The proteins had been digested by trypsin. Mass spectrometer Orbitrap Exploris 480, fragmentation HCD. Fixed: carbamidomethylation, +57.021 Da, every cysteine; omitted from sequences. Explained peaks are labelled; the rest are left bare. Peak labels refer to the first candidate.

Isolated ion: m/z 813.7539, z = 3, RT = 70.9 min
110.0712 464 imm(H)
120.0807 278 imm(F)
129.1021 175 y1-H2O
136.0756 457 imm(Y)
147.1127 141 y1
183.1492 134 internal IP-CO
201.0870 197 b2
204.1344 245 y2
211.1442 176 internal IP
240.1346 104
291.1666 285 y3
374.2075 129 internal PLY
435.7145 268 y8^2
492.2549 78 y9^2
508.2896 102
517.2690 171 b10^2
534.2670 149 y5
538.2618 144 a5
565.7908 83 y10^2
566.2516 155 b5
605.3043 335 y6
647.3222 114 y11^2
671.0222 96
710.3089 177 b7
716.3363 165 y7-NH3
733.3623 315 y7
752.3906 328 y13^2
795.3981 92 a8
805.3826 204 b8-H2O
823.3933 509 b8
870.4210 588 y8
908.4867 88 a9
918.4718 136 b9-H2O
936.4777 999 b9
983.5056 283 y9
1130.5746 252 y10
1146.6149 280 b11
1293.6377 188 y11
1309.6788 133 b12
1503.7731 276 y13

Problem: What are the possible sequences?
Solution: AELDHGSLIPLYFLHQAGWSGK
Confidence: firm

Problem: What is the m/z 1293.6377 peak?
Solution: m/z 1293.6377 is labelled y11, which refers to the last 11 residues (YFLHQAGWSGK), charge 1+.

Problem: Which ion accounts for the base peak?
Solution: m/z 936.4777: b9, the first 9 residues (AELDHGSLI), charge 1+.

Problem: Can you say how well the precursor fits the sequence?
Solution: We calculate m/z 813.7534, so the error is +0.7 ppm.